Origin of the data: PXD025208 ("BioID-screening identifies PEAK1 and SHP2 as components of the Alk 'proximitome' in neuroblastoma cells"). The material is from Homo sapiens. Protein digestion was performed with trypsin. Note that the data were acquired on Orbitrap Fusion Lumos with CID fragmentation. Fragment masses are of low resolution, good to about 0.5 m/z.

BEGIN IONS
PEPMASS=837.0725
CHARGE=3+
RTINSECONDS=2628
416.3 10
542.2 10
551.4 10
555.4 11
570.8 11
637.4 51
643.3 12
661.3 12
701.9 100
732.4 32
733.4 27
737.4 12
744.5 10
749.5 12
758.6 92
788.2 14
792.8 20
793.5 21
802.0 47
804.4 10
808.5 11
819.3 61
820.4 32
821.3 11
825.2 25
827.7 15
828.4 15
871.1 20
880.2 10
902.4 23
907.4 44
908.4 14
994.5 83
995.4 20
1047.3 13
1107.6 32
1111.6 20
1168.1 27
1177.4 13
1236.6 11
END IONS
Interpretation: (tmtpro)-IHQDSESGDELSSSSTEQIR
Chance of being right: 99%
Monoisotopic mass: 2508.1901 Da
Precursor error: +2.2 ppm
Bond coverage: 11 of 19
Protein match: Rho GTPase-activating protein 12 (ARHGAP12, Q8IWW6)
Location: 209-228
Precursor neutral mass: 2508.196 Da
Assignments: 416.3 is y3; 551.4 is b7^2; 555.4 is b2; 637.4 is b9^2; 701.9 is b10^2; 733.4 is y6; 749.5 is b11-18^2; 758.6 is b11^2; 802.0 is b12^2; 820.4 is y7; 821.3 is y7 iso1; 907.4 is y8; 908.4 is y8 iso1; 994.5 is y9; 995.4 is y9 iso1; 1107.6 is y10; 1111.6 is b18^2; 1168.1 is b19^2; 1236.6 is y11